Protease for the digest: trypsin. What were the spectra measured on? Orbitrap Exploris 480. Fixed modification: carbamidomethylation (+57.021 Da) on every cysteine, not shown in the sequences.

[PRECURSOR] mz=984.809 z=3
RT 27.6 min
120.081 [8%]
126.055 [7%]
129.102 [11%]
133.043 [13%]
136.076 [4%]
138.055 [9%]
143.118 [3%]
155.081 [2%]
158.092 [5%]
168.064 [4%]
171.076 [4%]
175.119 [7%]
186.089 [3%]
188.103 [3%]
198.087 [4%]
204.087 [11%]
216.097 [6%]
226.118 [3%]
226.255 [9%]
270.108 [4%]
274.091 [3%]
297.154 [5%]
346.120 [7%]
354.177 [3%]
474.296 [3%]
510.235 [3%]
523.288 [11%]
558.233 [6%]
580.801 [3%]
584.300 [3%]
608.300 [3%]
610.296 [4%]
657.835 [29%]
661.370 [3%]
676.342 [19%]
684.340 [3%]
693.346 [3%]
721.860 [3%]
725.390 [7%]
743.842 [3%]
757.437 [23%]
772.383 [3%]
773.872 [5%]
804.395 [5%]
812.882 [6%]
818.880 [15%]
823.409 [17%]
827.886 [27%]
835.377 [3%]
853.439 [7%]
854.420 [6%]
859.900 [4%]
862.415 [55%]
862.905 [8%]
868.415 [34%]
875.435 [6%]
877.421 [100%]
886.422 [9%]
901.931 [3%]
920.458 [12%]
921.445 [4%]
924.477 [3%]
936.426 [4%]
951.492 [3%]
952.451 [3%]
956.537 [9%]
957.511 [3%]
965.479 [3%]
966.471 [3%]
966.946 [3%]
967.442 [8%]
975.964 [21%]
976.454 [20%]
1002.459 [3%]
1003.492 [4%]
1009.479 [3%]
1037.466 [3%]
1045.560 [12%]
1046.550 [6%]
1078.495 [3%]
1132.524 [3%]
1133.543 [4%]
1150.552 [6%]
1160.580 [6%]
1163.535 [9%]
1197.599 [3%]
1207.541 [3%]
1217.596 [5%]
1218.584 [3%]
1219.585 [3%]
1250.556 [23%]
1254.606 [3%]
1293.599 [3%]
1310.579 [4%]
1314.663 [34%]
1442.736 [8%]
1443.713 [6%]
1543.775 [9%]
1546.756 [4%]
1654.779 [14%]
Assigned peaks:
474.296 y(4)
757.437 y(6) +PW
1045.560 y(8) +CK
523.288 y(8)²⁺
1160.580 y(9) +N(+0.98)
580.801 y(9)²⁺
1217.596 y(10) +G
1314.663 y(11) +P
657.835 y(11)²⁺
693.346 y(12)²⁺ +A
1442.736 y(13) +G
721.860 y(13)²⁺
1543.775 y(14) +T
772.383 y(14)²⁺
901.931 y(16)²⁺ +CV
1254.606 y(22)²⁺
186.089 b(2) +NA
346.120 b(3) +C
835.377 b(7)
936.426 b(8) +T
1037.466 b(9) +T
1150.552 b(10) +L
1310.579 b(11) +C
868.415 b(16)²⁺
684.340 y(12)-H2O²⁺
510.235 b(9)-H2O²⁺
1132.524 b(10)-H2O
1133.543 b(10)-NH3
859.900 b(16)-NH3²⁺
158.092 a(2)
1009.479 a(9)
226.118 internal GAP
270.108 internal PGN(+0.98)
558.233 internal PGN(+0.98)CK
120.081 Imm-F
133.043 Imm-C(cam)
Candidate: NACVDKFTTLCVTGAPGN(+0.98)CKPWSLRV
Probability: 99%
Formula: C127H202N36O39S3
Monoisotopic mass: 2951.4092 Da
Matched intensity: 33%
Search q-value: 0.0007
Order taken from the database: N1-A2, D5-F7, C19-K20, P21-W22, S23-V26